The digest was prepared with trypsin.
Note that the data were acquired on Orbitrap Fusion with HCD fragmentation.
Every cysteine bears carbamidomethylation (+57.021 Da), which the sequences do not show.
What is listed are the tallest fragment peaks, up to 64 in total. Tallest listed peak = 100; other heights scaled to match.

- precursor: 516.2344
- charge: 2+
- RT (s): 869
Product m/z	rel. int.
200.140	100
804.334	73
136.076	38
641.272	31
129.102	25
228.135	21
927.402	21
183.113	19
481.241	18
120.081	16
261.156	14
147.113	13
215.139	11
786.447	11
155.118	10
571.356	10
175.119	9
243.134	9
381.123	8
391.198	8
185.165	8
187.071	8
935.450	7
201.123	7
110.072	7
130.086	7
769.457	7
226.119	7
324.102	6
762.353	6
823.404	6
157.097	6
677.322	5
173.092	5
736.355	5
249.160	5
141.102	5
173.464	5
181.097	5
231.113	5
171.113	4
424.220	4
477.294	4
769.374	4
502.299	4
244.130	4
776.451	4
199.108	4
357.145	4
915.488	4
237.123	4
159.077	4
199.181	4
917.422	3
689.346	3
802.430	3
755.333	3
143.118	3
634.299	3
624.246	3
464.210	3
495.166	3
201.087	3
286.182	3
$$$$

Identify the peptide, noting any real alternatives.
  NLYCGYNK, probability 99%

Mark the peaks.
y(1)-18 = 129.102 | y(1)-17 = 130.086 | Imm-Y = 136.076 | y(1) = 147.113 | a(2) = 200.140 | b(2) = 228.135 | y(2)-17 = 244.130 | y(2) = 261.156 | internal YC = 324.102 | internal YCG = 381.123 | b(3) = 391.198 | y(3) = 424.220 | y(4)-17 = 464.210 | y(4) = 481.241 | internal CGYN = 495.166 | y(5)-17 = 624.246 | y(5) = 641.272 | y(6) = 804.334 | y(7) = 917.422

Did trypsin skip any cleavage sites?
None.

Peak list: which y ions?
y1, y2, y3, y4, y5, y6 and y7.

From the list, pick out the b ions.
b2 and b3.

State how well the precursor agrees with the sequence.
Since the calculated m/z is 516.2344, the error works out to 0.0 ppm.